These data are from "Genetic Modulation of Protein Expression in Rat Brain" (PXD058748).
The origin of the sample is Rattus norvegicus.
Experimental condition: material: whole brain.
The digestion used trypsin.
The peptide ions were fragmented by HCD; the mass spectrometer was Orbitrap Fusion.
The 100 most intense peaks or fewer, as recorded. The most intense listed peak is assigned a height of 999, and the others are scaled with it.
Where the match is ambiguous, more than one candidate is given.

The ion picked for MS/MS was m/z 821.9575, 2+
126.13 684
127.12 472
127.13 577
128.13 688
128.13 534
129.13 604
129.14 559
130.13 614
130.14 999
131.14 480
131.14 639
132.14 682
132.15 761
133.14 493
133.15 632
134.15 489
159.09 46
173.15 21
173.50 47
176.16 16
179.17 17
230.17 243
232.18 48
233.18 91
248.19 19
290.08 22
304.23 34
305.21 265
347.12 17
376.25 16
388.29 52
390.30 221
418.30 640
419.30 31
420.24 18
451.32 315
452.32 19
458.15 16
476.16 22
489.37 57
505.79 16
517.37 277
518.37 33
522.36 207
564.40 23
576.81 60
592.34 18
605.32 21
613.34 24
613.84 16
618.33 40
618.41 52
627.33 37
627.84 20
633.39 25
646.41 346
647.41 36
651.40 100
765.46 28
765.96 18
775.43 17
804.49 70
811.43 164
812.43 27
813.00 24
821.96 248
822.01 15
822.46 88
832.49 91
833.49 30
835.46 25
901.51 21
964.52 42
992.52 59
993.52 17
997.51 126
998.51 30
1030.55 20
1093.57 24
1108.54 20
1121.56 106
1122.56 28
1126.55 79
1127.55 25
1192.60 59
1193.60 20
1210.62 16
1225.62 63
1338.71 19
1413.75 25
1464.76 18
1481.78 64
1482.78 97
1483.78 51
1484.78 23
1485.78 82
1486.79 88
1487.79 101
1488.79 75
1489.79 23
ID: [+304.2071]-LVEWC[+57.0215]EAK[+304.2071]
Probability: 99%
Chemical formula: C62[13C]14H121N13[15N]4O20S; Calculated mass: 1641.9046 Da; Error: -2.5 ppm; Cleavages seen: 7 of 7; Order not shown by the fragments: none
Peak annotations: reporter (130.14) | reporter (132.15) | reporter (128.13) | reporter (126.13) | reporter (132.14) | b1 (418.30) | reporter (131.14) | reporter (133.15) | reporter (130.13) | reporter (129.13) | reporter (127.13) | reporter (129.14) | reporter (128.13) | reporter (133.14) | reporter (134.15) | reporter (131.14) | reporter (127.12) | b3 (646.41) | y1 (451.32) | b2 (517.37) | intact tag (305.21) | parent^2+ (821.96) | a1 (390.30) | y2 (522.36) | y4 (811.43) | y5 (997.51) | b6 (1121.56) | y3 (651.40) | b4 (832.49) | parent^2+ iso1 (822.46) | y6 (1126.55) | a4 (804.49) | y7 (1225.62) | b5 (992.52) | b7 (1192.60) | a2 (489.37) | a3 (618.41) | Imm-W (159.09) | a5 (964.52) | b3 iso1 (647.41) | b2 iso1 (518.37) | b1 iso1 (419.30) | y5 iso1 (998.51) | b4 iso1 (833.49) | b6 iso1 (1122.56) | y4 iso1 (812.43) | y3-18 (633.39) | y6 iso1 (1127.55) | a6 (1093.57) | int EWC[+57.0215] (476.16) | int C[+57.0215]E (290.08) | y6-18 (1108.54) | b7 iso1 (1193.60) | y1 iso1 (452.32) | int WC[+57.0215] (347.12) | b5 iso1 (993.52) | int EWC[+57.0215]-18 (458.15)